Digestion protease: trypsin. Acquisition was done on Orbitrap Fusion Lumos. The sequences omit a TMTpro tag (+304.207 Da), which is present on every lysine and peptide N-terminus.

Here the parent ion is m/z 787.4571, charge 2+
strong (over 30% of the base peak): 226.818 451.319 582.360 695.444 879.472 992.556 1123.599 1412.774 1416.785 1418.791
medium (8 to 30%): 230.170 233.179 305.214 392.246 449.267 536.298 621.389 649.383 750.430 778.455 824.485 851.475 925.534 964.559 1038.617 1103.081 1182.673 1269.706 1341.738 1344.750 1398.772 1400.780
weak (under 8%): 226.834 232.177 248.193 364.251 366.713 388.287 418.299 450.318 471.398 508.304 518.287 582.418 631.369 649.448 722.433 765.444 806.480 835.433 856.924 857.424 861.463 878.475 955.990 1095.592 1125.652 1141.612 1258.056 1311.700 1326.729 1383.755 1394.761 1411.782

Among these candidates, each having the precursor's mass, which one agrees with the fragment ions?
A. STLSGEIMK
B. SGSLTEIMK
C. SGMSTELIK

B: SGSLTEIMK.

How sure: high, 99%
Fragment matches: y1 = 451.319; y2 = 582.360; y3 = 695.444; y4 = 824.485; y5 = 925.534; y6 = 1038.617; y7 = 1125.652; y8 = 1182.673; b1 = 392.246; b2 = 449.267; b3 = 536.298; b4 = 649.383; b5 = 750.430; b6 = 879.472; b7 = 992.556; b8 = 1123.599; y4-H2O = 806.480; b3-H2O = 518.287; b4-H2O = 631.369; b6-H2O = 861.463; a1 = 364.251; a3 = 508.304; a4 = 621.389; a5 = 722.433; a6 = 851.475; a7 = 964.559; prec-H2O(2+) = 778.455; cleaved tag = 305.214